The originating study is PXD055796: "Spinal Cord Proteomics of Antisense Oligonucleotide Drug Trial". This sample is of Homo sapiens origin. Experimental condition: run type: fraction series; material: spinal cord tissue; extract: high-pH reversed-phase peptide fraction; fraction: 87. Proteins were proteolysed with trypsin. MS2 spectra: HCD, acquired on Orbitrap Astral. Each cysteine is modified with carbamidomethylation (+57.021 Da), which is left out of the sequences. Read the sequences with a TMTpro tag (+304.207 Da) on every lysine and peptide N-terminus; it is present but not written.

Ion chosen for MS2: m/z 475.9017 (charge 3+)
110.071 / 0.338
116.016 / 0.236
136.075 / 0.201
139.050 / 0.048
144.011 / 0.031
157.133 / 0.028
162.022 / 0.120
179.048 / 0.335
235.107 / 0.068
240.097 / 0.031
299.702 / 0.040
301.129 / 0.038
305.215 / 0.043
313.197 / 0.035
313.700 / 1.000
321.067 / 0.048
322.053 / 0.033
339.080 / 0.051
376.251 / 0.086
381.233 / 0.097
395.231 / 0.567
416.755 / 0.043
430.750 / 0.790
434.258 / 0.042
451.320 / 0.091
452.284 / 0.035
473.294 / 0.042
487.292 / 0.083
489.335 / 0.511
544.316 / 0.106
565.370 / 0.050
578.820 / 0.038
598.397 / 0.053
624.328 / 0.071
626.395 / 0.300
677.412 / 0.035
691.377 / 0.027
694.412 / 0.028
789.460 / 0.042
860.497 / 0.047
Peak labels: y1 +C = 179.048, y2 +C = 339.080, b1 +A = 376.251, b2 +I = 489.335, b3 +H = 626.395, b3(2+) = 313.700, b4 +Y = 789.460, b4(2+) = 395.231, b5 +A = 860.497, b5(2+) = 430.750, b6(2+) +L = 487.292, b7(2+) +N = 544.316, b8(2+) +C = 624.328, y2-H2O = 321.067, a3 = 598.397, internal YA = 235.107, internal HY = 301.129, H immonium = 110.071, Y immonium = 136.075, cleaved tag = 305.215
Proposed sequence: AIHYALNCC
Chance of being right: 99%
PTMs: only the fixed ones | Calculated mass: 1424.6865 Da | Precursor error: -2.3 ppm | Intensity explained: 81% | Cleavages seen: 8 of 8 | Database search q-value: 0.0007 | Source protein: CD9 antigen (CD9, P21926) | Protein positions: 145-153 | Protein's organism: Homo sapiens | Observed mass: 1424.683 Da